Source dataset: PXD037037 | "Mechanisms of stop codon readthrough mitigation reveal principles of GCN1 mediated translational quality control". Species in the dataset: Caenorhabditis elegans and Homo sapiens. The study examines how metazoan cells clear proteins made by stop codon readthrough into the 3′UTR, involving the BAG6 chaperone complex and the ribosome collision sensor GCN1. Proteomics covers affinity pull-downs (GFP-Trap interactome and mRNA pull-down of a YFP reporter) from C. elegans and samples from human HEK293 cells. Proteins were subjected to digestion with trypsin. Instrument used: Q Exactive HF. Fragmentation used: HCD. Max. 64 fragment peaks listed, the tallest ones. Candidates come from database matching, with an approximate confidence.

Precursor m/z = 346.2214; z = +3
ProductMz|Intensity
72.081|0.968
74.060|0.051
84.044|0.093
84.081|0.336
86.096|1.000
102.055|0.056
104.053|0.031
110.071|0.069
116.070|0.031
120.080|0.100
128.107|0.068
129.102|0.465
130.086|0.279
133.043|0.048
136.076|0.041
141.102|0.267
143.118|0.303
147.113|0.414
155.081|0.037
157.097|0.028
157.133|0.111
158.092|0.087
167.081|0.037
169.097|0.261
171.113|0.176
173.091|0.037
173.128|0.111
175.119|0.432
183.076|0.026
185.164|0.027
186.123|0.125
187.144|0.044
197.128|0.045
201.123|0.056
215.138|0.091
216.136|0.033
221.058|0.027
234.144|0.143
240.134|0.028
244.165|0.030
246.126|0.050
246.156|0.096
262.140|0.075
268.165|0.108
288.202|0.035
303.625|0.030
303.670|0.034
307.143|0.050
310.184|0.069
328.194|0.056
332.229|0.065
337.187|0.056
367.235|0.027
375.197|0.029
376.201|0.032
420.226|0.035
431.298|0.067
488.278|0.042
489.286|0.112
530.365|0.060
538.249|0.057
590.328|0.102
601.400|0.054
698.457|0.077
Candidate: VAPAPAVVK[Carbamidomethyl]K - fairly confident
Theoretical neutral mass: 1035.6441 Da; From protein: Large ribosomal subunit protein eL8 (RPL7A, P62424); Stretches of unproven order: V1-A2
Matched peaks: y1 (147.113) | y1++ (74.060) | y2 (332.229) | y3 (431.298) | y4 (530.365) | y5 (601.400) | y6 (698.457) | b2 (171.113) | b3 (268.165) | y1-H2O (129.102) | y1-NH3 (130.086) | b6-H2O (489.286) | a2 (143.118) | internal APA (240.134) | internal APAP (337.187) | internal PAVV (367.235) | Imm-V (72.081) | Imm-K-NH3 (84.081)